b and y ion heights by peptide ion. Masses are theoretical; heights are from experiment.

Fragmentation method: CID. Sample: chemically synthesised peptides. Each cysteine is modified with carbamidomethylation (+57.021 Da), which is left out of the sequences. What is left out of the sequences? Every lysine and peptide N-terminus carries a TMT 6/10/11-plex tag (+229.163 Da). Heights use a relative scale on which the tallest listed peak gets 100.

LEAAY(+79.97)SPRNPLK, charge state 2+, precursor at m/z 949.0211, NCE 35
343.254 = 22 b1; 376.276 = 44 y1;
472.297 = 71 b2; 477.308 = 4 y6++;
489.360 = 7 y2; 543.334 = 35 b3;
586.413 = 100 y3; 599.297 = 6 b8++;
614.371 = 34 b4; 656.318 = 17 b9++;
677.858 = 4 y9++; 700.456 = 92 y4;
704.845 = 6 b10++; 713.376 = 16 y10++;
761.387 = 19 b11++; 777.898 = 19 y11++;
856.557 = 11 y5; 857.401 = 43 b5;
953.609 = 43 y6; 1040.641 = 38 y7;
1041.486 = 26 b7; 1197.587 = 65 b8;
1283.671 = 22 y8; 1311.630 = 64 b9;
1354.708 = 13 y9; 1408.682 = 2 b10;
1425.745 = 34 y10; 1521.766 = 21 b11;
1554.788 = 7 y11

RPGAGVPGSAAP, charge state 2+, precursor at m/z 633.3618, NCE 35
187.108 = 12 y2; 345.177 = 4 y4;
384.240 = 5 b6++; 386.271 = 3 b1;
432.766 = 4 b7++; 461.277 = 14 b8++;
483.324 = 2 b2; 499.251 = 22 y6;
504.793 = 4 b9++; 540.346 = 100 b3;
575.830 = 37 b11++; 598.320 = 12 y7;
611.383 = 26 b4; 668.404 = 1 b5;
726.378 = 3 y9; 767.473 = 33 b6;
864.525 = 1 b7; 880.452 = 2 y11;
921.547 = 6 b8; 1079.616 = 36 b10;
1150.653 = 20 b11

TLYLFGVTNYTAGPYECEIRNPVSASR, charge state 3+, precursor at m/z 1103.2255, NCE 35
331.218 = 6 b1; 420.220 = 4 y4;
443.746 = 2 y8++; 444.302 = 25 b2;
500.288 = 17 y9++; 519.289 = 4 y5;
607.365 = 42 b3; 616.341 = 17 y6;
644.825 = 19 y11++; 709.346 = 4 y12++;
720.449 = 46 b4; 730.384 = 13 y7;
790.878 = 8 y13++; 839.404 = 13 y14++;
867.518 = 42 b5; 886.485 = 6 y8;
903.434 = 13 y16++; 924.539 = 27 b6;
953.957 = 10 y17++; 999.569 = 12 y9;
1023.608 = 33 b7; 1035.489 = 25 y18++;
1092.511 = 12 y19++; 1124.655 = 15 b8;
1128.612 = 4 y10; 1143.034 = 52 y20++;
1192.569 = 8 y21++; 1221.079 = 100 y22++;
1238.698 = 10 b9; 1288.643 = 10 y11;
1289.646 = 19 b20++; 1294.614 = 98 y23++;
1346.668 = 25 b21++; 1351.156 = 67 y24++;
1401.762 = 17 b10; 1417.685 = 2 y12;
1432.687 = 63 y25++; 1444.728 = 13 b23++;
1488.244 = 6 b24++; 1489.229 = 62 y26++;
1502.809 = 8 b11; 1523.763 = 6 b25++;
1567.279 = 19 b26++; 1573.846 = 10 b12;
1580.749 = 4 y13; 1630.868 = 10 b13;
1677.801 = 2 y14; 1734.823 = 2 y15;
1890.984 = 6 b15

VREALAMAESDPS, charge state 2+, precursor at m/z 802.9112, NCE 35
536.313 = 2 b8++; 600.834 = 5 b9++;
644.350 = 2 b10++; 701.864 = 100 b11++;
750.390 = 3 b12++; 869.541 = 1 b6;
1000.581 = 2 b7; 1071.618 = 1 b8;
1402.720 = 4 b11